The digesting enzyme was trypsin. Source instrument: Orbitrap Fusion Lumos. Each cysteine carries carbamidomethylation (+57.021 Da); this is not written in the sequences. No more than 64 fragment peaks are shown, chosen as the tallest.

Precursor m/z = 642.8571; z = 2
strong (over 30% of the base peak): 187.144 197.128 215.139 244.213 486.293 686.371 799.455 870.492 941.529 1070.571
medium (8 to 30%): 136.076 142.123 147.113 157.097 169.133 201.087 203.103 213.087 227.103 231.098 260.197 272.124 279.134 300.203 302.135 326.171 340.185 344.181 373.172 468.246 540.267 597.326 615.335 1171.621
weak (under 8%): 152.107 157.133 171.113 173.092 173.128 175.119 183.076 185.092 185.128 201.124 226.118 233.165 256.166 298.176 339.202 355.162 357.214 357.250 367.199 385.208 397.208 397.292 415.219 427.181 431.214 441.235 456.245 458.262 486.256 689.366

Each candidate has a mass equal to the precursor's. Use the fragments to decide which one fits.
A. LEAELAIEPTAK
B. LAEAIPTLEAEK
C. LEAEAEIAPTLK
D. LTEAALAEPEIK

D.

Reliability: 99%
Fragment assignments: 486.29 y4+, 686.37 y6+, 799.46 y7+, 870.49 y8+, 187.14 a2+, 197.13 b2-H2O+, 941.53 y9+, 215.14 b2+, 1070.57 y10+, 326.17 b3-H2O+, 227.10 internal EP, 147.11 y1+, 260.20 y2+, 302.14 internal TEA, 231.10 internal TE, 615.34 y5+, 201.09 internal EA, 340.19 internal PEI, 597.33 y5-H2O+, 373.17 internal TEAA, 468.25 b5-H2O+, 272.12 internal EAA, 213.09 internal TE-H2O, 1171.62 y11+, 203.10 internal TE-CO, 344.18 b3+, 256.17 internal AAL, 415.22 b4+, 185.13 internal AL, 486.26 b5+, 173.09 internal EA-CO, 385.21 internal EAAL, 397.21 b4-H2O+, 157.13 internal AL-CO, 458.26 a5+, 427.18 internal AEPE, 183.08 internal EA-H2O